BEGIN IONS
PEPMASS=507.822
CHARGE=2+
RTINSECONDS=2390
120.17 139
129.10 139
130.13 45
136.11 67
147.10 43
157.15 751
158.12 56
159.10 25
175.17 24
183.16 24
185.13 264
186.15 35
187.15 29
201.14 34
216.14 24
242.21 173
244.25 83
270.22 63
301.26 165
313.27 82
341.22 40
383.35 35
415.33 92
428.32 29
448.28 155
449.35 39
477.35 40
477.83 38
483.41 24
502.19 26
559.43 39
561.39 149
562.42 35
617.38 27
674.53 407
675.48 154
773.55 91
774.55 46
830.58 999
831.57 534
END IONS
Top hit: ALGVLLFGPK
Est. probability: 99%
Modifications: none
Calculated mass: 1013.6274 Da
From protein: Probable tRNA pseudouridine synthase B (truB, A9A5A3)
Protein positions: 89-98
Species: Nitrosopumilus maritimus
Observed mass: 1013.629 Da
Fragment ions:
120.17 → immonium F
129.10 → y1-H2O
147.10 → y1
157.15 → a2
185.13 → b2
242.21 → b3
244.25 → y2
301.26 → y3
313.27 → a4
341.22 → b4
448.28 → y4
449.35 → y4 isotope
561.39 → y5
562.42 → y5 isotope
674.53 → y6
675.48 → y6 isotope
773.55 → y7
774.55 → y7 isotope
830.58 → y8
831.57 → y8 isotope

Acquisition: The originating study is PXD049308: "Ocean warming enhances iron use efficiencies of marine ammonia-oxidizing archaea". The sample comes from Nitrosopumilus maritimus SCM1. Digestion: trypsin. Acquisition instrument: Orbitrap Fusion. Fragment tolerance: 0.5 m/z.